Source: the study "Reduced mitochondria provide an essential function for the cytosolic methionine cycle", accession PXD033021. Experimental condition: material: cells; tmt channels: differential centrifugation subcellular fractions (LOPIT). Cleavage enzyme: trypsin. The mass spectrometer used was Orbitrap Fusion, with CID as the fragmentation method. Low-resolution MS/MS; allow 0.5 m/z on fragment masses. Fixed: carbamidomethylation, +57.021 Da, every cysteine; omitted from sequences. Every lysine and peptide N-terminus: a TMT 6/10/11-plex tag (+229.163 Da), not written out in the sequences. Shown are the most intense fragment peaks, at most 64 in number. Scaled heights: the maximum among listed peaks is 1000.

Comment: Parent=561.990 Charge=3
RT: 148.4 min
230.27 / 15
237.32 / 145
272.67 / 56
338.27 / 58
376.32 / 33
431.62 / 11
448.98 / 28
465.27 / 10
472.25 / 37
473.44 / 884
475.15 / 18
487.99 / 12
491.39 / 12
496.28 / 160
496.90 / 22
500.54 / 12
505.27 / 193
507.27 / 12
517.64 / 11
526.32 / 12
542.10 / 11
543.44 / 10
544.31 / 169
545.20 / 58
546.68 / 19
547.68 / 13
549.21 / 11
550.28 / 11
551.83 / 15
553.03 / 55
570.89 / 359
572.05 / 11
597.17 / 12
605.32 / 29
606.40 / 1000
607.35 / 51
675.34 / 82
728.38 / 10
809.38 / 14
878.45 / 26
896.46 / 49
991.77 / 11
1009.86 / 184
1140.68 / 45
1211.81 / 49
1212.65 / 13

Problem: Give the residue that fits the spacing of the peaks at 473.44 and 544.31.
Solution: The two peaks differ by 70.87; this matches alanine (A), residue mass 71.04.

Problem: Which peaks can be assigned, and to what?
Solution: [(376.32, "y1 +K"), (473.44, "y2 +P"), (237.32, "y2^2+"), (544.31, "y3 +A"), (272.67, "y3^2+"), (675.34, "y4 +M"), (338.27, "y4^2+"), (896.46, "b6"), (448.98, "b6^2+"), (1009.86, "b7 +L"), (505.27, "b7^2+"), (1140.68, "b8 +M"), (570.89, "b8^2+"), (1211.81, "b9 +A"), (606.40, "b9^2+"), (878.45, "b6-18"), (545.20, "y3 isotope"), (1212.65, "b9 isotope")]

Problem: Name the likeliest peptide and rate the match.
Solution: LGFFDSLMAPK [confident]

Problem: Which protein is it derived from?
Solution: FPL domain-containing protein (PAPYR_1333, A0ABQ8UUV5), residues 4 to 14.

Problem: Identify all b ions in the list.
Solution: b6, b7, b8 and b9.

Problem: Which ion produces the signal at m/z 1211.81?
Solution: The peak at m/z 1211.81 belongs to b9, i.e. the first 9 residues (LGFFDSLMA), charge 1+.

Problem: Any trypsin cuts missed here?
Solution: The peptide contains none.